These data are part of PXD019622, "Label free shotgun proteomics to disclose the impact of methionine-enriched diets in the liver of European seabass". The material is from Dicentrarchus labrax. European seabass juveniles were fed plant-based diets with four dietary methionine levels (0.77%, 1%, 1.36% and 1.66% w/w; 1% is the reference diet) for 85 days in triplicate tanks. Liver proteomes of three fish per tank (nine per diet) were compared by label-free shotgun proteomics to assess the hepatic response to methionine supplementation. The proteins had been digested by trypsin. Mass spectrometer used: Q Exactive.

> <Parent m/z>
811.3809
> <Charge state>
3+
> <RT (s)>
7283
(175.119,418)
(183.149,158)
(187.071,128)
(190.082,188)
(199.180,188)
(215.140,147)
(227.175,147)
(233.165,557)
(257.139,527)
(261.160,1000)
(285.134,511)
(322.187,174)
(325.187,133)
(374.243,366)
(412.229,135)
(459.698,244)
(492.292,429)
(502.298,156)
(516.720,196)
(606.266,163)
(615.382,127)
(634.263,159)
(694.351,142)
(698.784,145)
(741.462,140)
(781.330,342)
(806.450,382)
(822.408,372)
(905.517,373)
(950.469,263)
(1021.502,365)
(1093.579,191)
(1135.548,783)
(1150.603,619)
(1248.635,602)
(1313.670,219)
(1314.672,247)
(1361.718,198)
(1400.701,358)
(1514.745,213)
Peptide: HFSDFFHNSYGGMVNSALVFR
Estimated probability: 0.98
Runners-up: none found
Molecular formula: C112H154N30O30S | Bonds covered: 13 of 20 | Precursor neutral mass: 2431.121 Da
Peak labels: 175.119 is y(1)+, 257.139 is a(2)+, 285.134 is b(2)+, 322.187 is y(2)+, 459.698 is b(7)++, 516.720 is b(8)++, 606.266 is a(5)+, 634.263 is b(5)+, 698.784 is b(12)++, 781.330 is b(6)+, 806.450 is y(7)+, 905.517 is y(8)+, 1093.579 is y(10)+, 1150.603 is y(11)+, 1313.670 is y(12)+, 1314.672 is y(12)+ isotope, 1400.701 is y(13)+, 1514.745 is y(14)+